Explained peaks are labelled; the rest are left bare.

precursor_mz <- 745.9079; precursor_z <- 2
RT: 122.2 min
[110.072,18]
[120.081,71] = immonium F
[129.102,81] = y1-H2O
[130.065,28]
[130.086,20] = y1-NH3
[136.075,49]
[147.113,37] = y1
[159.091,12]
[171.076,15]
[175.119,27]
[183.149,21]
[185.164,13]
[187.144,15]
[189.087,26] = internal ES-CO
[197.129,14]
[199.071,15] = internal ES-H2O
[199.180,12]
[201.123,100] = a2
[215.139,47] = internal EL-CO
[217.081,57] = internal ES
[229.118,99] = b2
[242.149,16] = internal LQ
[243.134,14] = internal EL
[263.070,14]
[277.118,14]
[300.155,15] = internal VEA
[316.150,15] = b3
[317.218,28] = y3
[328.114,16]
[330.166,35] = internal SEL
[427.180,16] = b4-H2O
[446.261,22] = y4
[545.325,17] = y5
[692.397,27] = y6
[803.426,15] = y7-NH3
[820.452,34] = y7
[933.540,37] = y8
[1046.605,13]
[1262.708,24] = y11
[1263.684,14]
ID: VESELLQFVEAVK
Estimated confidence: almost certain
Formula: C68H111N15O22 | Theoretical neutral mass: 1489.8028 Da | Share of listed intensity explained: 75% | Bonds covered: 9 of 12 | Protein: ATP synthase subunit O, mitochondrial (LOC100499796, C6SWQ6) | Order not shown by the fragments: V1-E2, E4-L5, A11-V12

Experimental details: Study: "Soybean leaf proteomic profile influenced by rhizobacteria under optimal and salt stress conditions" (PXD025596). The sample comes from Glycine max. Conditions of this sample: material: leaf; setting: growth chamber, vermiculite; time: 28 days after planting. The proteins had been digested by trypsin. The mass spectrometer was Q Exactive HF.